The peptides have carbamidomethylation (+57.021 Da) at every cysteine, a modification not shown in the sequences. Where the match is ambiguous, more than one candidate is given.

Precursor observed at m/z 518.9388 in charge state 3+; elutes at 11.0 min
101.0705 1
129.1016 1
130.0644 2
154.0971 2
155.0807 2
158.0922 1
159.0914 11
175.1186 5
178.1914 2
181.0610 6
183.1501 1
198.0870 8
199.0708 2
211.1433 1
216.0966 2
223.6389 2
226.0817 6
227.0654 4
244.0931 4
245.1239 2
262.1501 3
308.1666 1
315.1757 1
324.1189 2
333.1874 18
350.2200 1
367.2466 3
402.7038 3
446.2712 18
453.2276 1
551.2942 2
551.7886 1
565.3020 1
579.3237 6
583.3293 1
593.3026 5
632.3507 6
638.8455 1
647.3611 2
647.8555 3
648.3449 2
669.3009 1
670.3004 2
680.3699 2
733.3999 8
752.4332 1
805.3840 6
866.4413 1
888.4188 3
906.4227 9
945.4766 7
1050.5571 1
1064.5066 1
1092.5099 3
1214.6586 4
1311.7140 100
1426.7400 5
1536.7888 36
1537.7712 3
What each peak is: 175.1186 (y1 +R), 262.1501 (y2 +S), 333.1874 (y3 +A), 446.2712 (y4 +L), 223.6389 (y4²⁺), 632.3507 (y5 +W), 733.3999 (y6 +T), 945.4766 (y8 +PD), 551.2942 (y9²⁺ +R), 1214.6586 (y10 +L), 1311.7140 (y11 +P), 1426.7400 (y12 +D), 244.0931 (b2 +QD), 158.0922 (y1-NH3), 245.1239 (y2-NH3), 315.1757 (y3-H2O), 308.1666 (y5-NH3²⁺), 647.3611 (y11-H2O²⁺), 226.0817 (b2-H2O), 227.0654 (b2-NH3), 324.1189 (b3-NH3), 593.3026 (b5-NH3), 805.3840 (b7-NH3), 402.7038 (b7-H2O²⁺), 906.4227 (b8-NH3), 453.2276 (b8-H2O²⁺), 1092.5099 (b9-NH3), 101.0705 (a1), 216.0966 (a2), 183.1501 (internal PL-CO), 211.1433 (internal PL), 367.2466 (internal PLR), 579.3237 (internal PLRPD), 680.3699 (internal PLRPDT), 159.0914 (imm. W)
Likeliest peptide: QDPLRPDTWLASR 99%
Formula: C68H107N21O21
Mass error: -0.3 ppm
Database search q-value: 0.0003
Neutral mass: 1553.795 Da
Order taken from the database: P6-D7

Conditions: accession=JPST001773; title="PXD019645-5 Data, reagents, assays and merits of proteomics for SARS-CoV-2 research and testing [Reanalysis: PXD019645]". Cell lysate digested and fractionated offline (about 48 fractions); fractions analysed by LC-MS/MS on an Orbitrap Fusion Lumos, processed with MaxQuant. The protein sample was treated with trypsin for digestion. Instrument = Orbitrap Fusion Lumos.